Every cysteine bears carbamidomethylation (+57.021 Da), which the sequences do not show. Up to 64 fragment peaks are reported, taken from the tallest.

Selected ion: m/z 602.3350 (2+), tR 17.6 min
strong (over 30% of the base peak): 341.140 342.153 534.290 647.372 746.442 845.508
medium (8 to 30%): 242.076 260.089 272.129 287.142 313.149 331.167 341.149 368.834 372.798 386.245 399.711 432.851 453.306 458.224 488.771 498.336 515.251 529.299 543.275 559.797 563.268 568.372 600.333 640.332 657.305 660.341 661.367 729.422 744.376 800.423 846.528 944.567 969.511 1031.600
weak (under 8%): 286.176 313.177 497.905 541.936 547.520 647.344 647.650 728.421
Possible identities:
1) GDSVVVLSGKDK: 99%
PTMs: none; Theoretical neutral mass: 1202.6507 Da; Mass error: +4.0 ppm; Explained intensity: 45%; From protein: Large ribosomal subunit protein uL24 (rplX, Q57CR9); Residues: 7-18; Protein's organism: Brucella abortus; Residues the ladder does not order: G1-D2, S8-K12
Peaks accounted for: {"242.076": "b(3)-H2O", "260.089": "b(3)", "286.176": "internal SVV", "341.149": "b(4)-H2O", "458.224": "b(5)", "534.290": "y(5)", "647.372": "y(6)", "728.421": "y(7)-H2O", "729.422": "y(7)-NH3", "746.442": "y(7)", "845.508": "y(8)", "944.567": "y(9)", "1031.600": "y(10)"}

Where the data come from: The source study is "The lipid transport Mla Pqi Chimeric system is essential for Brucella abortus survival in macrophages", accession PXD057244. Material from Brucella abortus was analysed. Experimental condition: material: cell lysate; extract: Strep-tag affinity pull-down of MpcA (MagStrep XT beads). Proteolysis was carried out with trypsin. Analysis was carried out on timsTOF Pro.